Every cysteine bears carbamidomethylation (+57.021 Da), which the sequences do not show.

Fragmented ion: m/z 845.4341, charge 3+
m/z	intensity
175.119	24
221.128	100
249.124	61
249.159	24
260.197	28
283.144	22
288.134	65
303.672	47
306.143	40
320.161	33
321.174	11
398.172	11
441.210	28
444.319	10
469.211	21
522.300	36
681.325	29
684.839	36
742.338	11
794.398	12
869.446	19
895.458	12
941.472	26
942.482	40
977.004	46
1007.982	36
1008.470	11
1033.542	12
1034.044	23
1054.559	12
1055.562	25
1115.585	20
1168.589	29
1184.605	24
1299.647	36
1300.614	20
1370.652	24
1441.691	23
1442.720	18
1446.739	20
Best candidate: ASFYIYNTKEDCDKLIEAILK 90%
PTMs: only the fixed ones | Monoisotopic mass: 2533.2774 Da | Error: +1.2 ppm | Share of listed intensity explained: 28% | Protein match: Cysteine desulfurase (IGS65_006575, A0AAX1K0X7) | Residues: 380-400 | Measured neutral mass: 2533.280 Da
What each peak is: 260.197 -> y(2); 288.134 -> b(3)-H2O; 306.143 -> b(3); 398.172 -> int SFY; 441.210 -> a(4); 444.319 -> y(4); 469.211 -> b(4); 895.458 -> y(15)++; 977.004 -> y(16)++; 1033.542 -> y(17)++; 1034.044 -> y(17)++ M+1; 1446.739 -> y(12)
Likely also present: TFAADELFICSLSSK, 2+, precursor 844.91. Ions: 249.124 -> b(2); 320.161 -> b(3); 321.174 -> y(3); 681.325 -> y(6); 941.472 -> y(8); 1054.559 -> y(9)

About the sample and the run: Taxonomy: Streptococcus mutans serotype C. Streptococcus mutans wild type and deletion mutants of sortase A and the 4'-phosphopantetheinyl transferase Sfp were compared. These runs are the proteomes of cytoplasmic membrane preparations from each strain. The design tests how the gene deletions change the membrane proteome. Sample details: material: cytoplasmic membrane; medium: Terleckyj defined medium; genotype: wild type. Enzyme used for proteolysis: trypsin. The experiment used Q Exactive HF as its mass spectrometer.